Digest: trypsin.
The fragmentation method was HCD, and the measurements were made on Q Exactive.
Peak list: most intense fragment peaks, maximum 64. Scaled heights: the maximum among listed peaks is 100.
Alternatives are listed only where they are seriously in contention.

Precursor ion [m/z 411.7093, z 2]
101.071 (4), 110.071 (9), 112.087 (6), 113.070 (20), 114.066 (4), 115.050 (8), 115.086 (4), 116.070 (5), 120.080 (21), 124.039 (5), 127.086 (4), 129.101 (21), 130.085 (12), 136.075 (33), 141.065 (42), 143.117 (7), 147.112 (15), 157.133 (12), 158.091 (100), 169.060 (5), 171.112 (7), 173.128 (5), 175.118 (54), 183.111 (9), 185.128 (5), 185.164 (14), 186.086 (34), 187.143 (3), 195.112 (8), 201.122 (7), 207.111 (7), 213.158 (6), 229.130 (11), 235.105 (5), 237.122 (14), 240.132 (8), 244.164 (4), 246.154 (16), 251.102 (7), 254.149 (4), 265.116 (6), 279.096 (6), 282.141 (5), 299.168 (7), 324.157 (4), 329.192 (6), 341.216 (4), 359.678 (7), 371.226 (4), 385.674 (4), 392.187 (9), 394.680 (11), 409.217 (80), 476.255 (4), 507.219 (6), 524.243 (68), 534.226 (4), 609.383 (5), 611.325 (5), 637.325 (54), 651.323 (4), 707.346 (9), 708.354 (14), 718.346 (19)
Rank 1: NALDYAR
Confidence: very strong, 99%
Modifications: none
Chemical formula: C35H55N11O12
Precursor error: +1.1 ppm
Cleavages seen: 5 of 6
Ion assignments: 175.118 is y(1) | 246.154 is y(2) | 409.217 is y(3) | 524.243 is y(4) | 637.325 is y(5) | 186.086 is b(2) | 299.168 is b(3) | 229.130 is y(2)-NH3 | 392.187 is y(3)-NH3 | 507.219 is y(4)-NH3 | 169.060 is b(2)-NH3 | 282.141 is b(3)-NH3 | 158.091 is a(2) | 157.133 is int(AL-CO) | 185.128 is int(AL) | 207.111 is int(YA-CO) | 235.105 is int(YA) | 251.102 is int(DY-CO) | 279.096 is int(DY) | 112.087 is imm. R-NH3 | 136.075 is imm. Y